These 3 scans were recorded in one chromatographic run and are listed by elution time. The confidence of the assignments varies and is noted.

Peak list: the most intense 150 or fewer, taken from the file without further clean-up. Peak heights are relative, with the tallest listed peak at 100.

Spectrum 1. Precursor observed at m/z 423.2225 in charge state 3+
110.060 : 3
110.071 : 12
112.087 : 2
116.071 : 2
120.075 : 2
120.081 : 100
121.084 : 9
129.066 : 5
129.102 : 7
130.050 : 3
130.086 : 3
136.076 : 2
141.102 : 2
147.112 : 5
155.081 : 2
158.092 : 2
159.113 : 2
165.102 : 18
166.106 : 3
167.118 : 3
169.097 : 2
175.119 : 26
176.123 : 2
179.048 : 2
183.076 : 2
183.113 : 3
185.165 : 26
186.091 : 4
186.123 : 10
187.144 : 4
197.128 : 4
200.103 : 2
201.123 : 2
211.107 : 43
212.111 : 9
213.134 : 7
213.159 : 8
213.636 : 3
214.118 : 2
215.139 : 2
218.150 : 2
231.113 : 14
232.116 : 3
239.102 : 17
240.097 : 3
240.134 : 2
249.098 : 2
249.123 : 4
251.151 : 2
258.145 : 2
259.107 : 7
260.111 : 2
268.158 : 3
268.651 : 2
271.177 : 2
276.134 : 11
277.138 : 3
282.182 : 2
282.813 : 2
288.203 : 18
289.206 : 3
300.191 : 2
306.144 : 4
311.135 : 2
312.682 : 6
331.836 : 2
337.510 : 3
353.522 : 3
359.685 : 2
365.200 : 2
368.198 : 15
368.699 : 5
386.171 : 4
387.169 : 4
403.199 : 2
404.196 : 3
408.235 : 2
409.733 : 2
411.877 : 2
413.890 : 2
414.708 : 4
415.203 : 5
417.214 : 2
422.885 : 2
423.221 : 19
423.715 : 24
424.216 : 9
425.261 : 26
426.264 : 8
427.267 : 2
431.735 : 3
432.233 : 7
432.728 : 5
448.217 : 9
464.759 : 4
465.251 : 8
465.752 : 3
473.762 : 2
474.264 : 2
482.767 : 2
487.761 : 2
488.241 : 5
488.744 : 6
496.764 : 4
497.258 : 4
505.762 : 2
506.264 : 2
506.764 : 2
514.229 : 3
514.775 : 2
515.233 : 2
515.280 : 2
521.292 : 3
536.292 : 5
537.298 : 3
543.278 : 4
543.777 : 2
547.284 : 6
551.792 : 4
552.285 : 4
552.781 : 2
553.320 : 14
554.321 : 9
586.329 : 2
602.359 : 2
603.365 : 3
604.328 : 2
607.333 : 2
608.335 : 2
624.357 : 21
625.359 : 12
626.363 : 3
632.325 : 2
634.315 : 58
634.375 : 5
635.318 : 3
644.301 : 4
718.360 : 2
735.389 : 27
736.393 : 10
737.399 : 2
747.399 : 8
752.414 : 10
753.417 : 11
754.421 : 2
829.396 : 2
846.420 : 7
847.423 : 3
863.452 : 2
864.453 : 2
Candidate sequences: {"KEFQQ[-17.0265]AQHLR": "60%", "KEFQ[-17.0265]QAQHLR": "15%", "other": "25%"}
Same sequence; the site is what is uncertain.
Annotated peaks (top candidate): y1 = 175.119, y2 = 288.203, y3 = 425.261, y3^2+ = 213.134, y4 = 553.320, y5 = 624.357, y5^2+ = 312.682, y6 = 735.389, y6^2+ = 368.198, y7 = 863.452, y8^2+ = 505.762, y8^3+ = 337.510, b2 = 258.145, b5 = 644.301, y1-NH3 = 158.092, y2-NH3 = 271.177, y3-NH3 = 408.235, y4-NH3 = 536.292, y4-NH3^2+ = 268.651, y5-NH3 = 607.333, y6-NH3 = 718.360, y6-NH3^2+ = 359.685, y7-NH3 = 846.420, b2-H2O = 240.134, prec-H2O^3+ = 417.214, prec^3+ = 423.221, Q[-17.0265]A-CO internal = 155.081, Q[-17.0265]A internal = 183.076, AQ internal = 200.103, QQ[-17.0265] internal = 240.097, HL internal = 251.151, FQ internal = 276.134, QQ[-17.0265]A internal = 311.135, FQQ[-17.0265] internal = 387.169, immonium H = 110.071, immonium R-NH3 = 112.087, immonium F = 120.081, immonium F 13C = 121.084, y1 13C = 176.123, y3^2+ 13C = 213.636, FQ internal 13C = 277.138, y2 13C = 289.206, y6^2+ 13C = 368.699, y3 13C = 426.264, y3 13C2 = 427.267, y8^2+ 13C = 506.264, y8^2+ 13C2 = 506.764, y4-NH3 13C = 537.298, y4 13C = 554.321, y5 13C = 625.359, y5 13C2 = 626.363, y6 13C = 736.393, y6 13C2 = 737.399, y7-NH3 13C = 847.423

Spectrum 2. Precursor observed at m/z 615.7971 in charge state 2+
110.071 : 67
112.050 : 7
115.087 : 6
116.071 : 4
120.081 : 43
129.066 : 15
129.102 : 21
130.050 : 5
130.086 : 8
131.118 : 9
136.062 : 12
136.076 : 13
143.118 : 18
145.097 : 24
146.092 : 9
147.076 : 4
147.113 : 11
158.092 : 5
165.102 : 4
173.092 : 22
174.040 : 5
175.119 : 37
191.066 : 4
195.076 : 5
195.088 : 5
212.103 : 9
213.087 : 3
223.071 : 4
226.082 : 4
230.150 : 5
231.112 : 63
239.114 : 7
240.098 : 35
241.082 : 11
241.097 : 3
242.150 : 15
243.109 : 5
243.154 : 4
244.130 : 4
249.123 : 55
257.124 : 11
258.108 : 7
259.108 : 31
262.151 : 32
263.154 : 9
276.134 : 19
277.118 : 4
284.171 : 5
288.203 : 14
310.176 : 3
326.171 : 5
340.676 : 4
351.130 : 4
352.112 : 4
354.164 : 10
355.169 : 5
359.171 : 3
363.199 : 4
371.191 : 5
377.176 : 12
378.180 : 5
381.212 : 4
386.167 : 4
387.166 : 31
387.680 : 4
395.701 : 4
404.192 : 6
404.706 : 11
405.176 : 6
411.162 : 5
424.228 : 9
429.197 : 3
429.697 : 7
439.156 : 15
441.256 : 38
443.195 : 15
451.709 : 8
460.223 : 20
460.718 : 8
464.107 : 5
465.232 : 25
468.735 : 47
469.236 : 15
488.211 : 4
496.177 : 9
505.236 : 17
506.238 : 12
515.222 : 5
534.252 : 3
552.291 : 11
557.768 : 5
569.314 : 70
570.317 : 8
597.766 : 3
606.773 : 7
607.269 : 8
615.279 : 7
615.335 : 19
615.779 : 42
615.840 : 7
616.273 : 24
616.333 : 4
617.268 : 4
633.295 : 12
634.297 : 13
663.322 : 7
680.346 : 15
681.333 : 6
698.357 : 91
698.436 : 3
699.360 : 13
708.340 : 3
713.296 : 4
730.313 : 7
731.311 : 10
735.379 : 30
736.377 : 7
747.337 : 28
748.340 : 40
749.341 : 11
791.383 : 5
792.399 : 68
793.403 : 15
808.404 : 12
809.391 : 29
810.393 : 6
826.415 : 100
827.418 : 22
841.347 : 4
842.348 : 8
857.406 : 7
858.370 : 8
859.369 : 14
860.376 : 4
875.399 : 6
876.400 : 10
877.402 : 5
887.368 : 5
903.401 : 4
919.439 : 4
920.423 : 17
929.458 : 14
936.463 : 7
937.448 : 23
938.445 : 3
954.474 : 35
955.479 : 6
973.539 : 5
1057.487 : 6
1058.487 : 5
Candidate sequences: {"EFQQEQH[+15.9949]LR": "90%"}
Error: +0.6 ppm
Residues whose order the peaks leave open: E1-F2
Annotated peaks: y1 = 175.119, y2 = 288.203, y3 = 441.256, y4 = 569.314, y5 = 698.357, y6 = 826.415, y7 = 954.474, b2 = 277.118, b3 = 405.176, y1-NH3 = 158.092, y3-NH3 = 424.228, y4-NH3 = 552.291, y5-H2O = 680.346, y5-NH3 = 681.333, y5-H2O^2+ = 340.676, y6-H2O = 808.404, y6-NH3 = 809.391, y6-H2O^2+ = 404.706, y7-H2O = 936.463, y7-NH3 = 937.448, y7-H2O^2+ = 468.735, b2-H2O = 259.108, b3-H2O = 387.166, b4-H2O = 515.222, a2 = 249.123, QE-H2O internal = 240.098, QQ internal = 257.124, QE internal = 258.108, FQ internal = 276.134, QQE internal = 386.167, FQQ internal = 404.192, EQH[+15.9949] internal = 411.162, immonium H = 110.071, immonium F = 120.081, y7-H2O^2+ 13C = 469.236, y4 13C = 570.317, y5 13C = 699.360, y6-NH3 13C = 810.393, y6 13C = 827.418, y7-NH3 13C = 938.445, y7 13C = 955.479

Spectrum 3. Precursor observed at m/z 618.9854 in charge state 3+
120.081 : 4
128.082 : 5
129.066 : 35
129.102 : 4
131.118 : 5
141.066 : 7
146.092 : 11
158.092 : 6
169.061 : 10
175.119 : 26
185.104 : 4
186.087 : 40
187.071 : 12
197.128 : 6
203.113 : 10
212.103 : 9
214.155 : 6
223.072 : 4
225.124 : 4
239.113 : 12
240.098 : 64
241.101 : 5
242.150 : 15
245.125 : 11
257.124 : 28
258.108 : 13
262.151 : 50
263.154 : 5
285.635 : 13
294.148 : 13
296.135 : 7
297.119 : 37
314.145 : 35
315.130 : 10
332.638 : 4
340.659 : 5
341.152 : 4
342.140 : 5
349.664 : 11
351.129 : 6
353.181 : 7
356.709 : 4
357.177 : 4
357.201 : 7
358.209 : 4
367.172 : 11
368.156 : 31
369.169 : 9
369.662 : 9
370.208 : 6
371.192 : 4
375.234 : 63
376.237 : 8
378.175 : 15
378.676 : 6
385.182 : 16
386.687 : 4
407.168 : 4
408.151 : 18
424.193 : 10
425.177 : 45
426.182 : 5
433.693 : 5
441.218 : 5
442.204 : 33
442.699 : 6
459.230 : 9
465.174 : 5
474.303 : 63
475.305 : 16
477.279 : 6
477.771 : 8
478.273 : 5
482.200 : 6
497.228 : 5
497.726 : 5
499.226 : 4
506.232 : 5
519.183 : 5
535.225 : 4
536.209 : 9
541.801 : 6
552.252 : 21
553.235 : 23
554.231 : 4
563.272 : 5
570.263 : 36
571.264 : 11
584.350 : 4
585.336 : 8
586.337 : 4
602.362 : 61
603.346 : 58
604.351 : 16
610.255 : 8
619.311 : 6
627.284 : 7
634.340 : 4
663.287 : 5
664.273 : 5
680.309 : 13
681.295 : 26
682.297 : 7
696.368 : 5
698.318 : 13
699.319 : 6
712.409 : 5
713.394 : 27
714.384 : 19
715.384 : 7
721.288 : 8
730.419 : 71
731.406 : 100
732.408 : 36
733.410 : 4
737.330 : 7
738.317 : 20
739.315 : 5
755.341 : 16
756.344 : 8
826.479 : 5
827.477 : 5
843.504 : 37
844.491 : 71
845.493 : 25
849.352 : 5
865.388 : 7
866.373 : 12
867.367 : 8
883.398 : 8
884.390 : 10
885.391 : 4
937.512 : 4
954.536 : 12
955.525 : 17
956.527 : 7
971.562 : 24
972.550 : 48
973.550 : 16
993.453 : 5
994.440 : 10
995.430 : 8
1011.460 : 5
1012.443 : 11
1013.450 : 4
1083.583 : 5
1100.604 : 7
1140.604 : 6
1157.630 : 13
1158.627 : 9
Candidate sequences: {"QQQGQQGQQ[+0.9840]LQQVISR": "70%", "QQQGQQGQ[+0.9840]QLQQVISR": "20%"}
Same sequence; the site is what is uncertain.
Annotated peaks (top candidate): y1 = 175.119, y2 = 262.151, y3 = 375.234, y4 = 474.303, y5 = 602.362, y6 = 730.419, y7 = 843.504, y8 = 972.550, y9 = 1100.604, y10 = 1157.630, b2 = 257.124, b3 = 385.182, b4 = 442.204, b5 = 570.263, b6 = 698.318, b7 = 755.341, b8 = 883.398, b9 = 1012.443, y1-NH3 = 158.092, y2-NH3 = 245.125, y5-H2O = 584.350, y5-NH3 = 585.336, y6-H2O = 712.409, y6-NH3 = 713.394, y6-H2O^2+ = 356.709, y6-NH3^2+ = 357.201, y7-NH3 = 826.479, y8-H2O = 954.536, y8-NH3 = 955.525, y8-H2O^2+ = 477.771, y9-NH3 = 1083.583, y9-H2O^2+ = 541.801, y10-NH3 = 1140.604, y11-H2O^2+ = 634.340, b2-H2O = 239.113, b2-NH3 = 240.098, b3-H2O = 367.172, b3-NH3 = 368.156, b4-H2O = 424.193, b4-NH3 = 425.177, b5-H2O = 552.252, b5-NH3 = 553.235, b6-H2O = 680.309, b6-NH3 = 681.295, b7-H2O = 737.330, b7-NH3 = 738.317, b8-H2O = 865.388, b8-NH3 = 866.373, b9-H2O = 994.440, QG internal = 186.087, LQ-CO internal = 214.155, LQ internal = 242.150, QQ[+0.9840] internal = 258.108, QQG internal = 314.145, GQQ[+0.9840] internal = 315.130, LQQ internal = 370.208, QQ[+0.9840]L internal = 371.192, b2-NH3 13C = 241.101, y2 13C = 263.154, y3 13C = 376.237, b4-NH3 13C = 426.182, y4 13C = 475.305, y8-H2O^2+ 13C = 478.273, b5 13C = 571.264, y5-NH3 13C = 586.337, b6-NH3 13C = 682.297, b6 13C = 699.319, b7-NH3 13C = 739.315, b7 13C = 756.344, y7-NH3 13C = 827.477, y8-NH3 13C = 956.527, y8 13C = 973.550, b9 13C = 1013.450, y10 13C = 1158.627

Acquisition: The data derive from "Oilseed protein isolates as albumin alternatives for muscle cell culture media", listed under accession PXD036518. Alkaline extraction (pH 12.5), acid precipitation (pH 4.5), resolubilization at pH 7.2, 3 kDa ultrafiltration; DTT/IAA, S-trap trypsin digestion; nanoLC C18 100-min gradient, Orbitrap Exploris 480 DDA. Recorded for this sample: organism: Brassica napus; material: rapeseed protein isolate; extract: alkaline extraction, acid precipitation, soluble at pH 7.2, ultrafiltration 3 kDa. Enzyme used for proteolysis: trypsin. Precursors were fragmented using HCD; instrument: Orbitrap Exploris 480.